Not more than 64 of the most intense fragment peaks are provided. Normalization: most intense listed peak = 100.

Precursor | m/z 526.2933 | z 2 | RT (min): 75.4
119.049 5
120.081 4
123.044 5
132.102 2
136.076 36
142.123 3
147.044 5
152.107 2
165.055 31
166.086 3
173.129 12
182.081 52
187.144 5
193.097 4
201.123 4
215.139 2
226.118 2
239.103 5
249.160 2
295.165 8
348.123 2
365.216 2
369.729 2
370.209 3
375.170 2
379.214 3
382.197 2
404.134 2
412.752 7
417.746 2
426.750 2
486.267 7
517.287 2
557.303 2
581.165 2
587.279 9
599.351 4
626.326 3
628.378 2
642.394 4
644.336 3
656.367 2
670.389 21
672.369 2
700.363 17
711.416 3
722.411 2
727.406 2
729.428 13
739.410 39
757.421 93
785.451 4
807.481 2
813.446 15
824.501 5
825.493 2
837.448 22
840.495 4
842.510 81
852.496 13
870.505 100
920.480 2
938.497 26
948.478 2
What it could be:
* LTDRLASLY (almost certain, 99%)
Modified residues: none
Calculated mass: 1050.5710 Da
Bonds covered: 7 of 8
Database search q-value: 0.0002
Peaks accounted for: 136.076 (Imm-Y) | 173.129 (int SL-CO) | 182.081 (y1) | 187.144 (a2) | 201.123 (int SL) | 215.139 (b2) | 295.165 (y2) | 370.209 (b7-H2O++) | 379.214 (b7++) | 382.197 (y3) | 426.750 (b8-H2O++) | 486.267 (b4) | 517.287 (p-H2O++) | 599.351 (b5) | 642.394 (a6) | 670.389 (b6) | 729.428 (a7) | 739.410 (b7-H2O) | 757.421 (b7) | 837.448 (y7) | 842.510 (a8) | 852.496 (b8-H2O) | 870.505 (b8) | 920.480 (y8-H2O) | 938.497 (y8)

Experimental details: Sampled organism(s): Homo sapiens. The sample: material: primary tumor tissue (rectum); clinical group: rectum adenocarcinoma; extract: HLA class I peptides (W6/32 immunoprecipitation). These are peptides measured without any protease digest. MS/MS acquired on Orbitrap Ascend.